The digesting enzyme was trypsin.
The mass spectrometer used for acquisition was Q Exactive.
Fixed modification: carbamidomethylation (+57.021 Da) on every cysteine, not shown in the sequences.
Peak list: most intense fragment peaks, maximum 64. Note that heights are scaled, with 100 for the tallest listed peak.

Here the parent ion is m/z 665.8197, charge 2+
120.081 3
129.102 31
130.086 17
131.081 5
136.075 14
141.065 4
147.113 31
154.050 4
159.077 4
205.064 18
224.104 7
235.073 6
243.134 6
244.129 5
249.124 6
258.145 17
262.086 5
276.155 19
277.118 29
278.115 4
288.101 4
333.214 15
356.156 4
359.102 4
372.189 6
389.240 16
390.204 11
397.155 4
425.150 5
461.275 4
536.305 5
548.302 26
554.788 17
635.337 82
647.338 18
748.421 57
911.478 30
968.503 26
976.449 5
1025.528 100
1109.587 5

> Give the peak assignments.
147.113 y1 +K, 333.214 y3 +SV, 461.275 y4 +Q, 548.302 y5 +S, 635.337 y6 +S, 748.421 y7 +I, 911.478 y8 +Y, 968.503 y9 +G, 1025.528 y10 +G, 159.077 b2 +AS, 129.102 y1-H2O, 130.086 y1-NH3, 141.065 b2-H2O, 288.101 b3-H2O, 356.156 b5-CH4SO, 131.081 a2, 278.115 a3, 205.064 internal-M(+15.99)G, 235.073 internal-SM(+15.99), 262.086 internal-M(+15.99)GG, 425.150 internal-M(+15.99)GGY, 136.075 immonium Y

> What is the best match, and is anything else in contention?
#1 ASM(+15.99)GGYISSQSVK, 0.99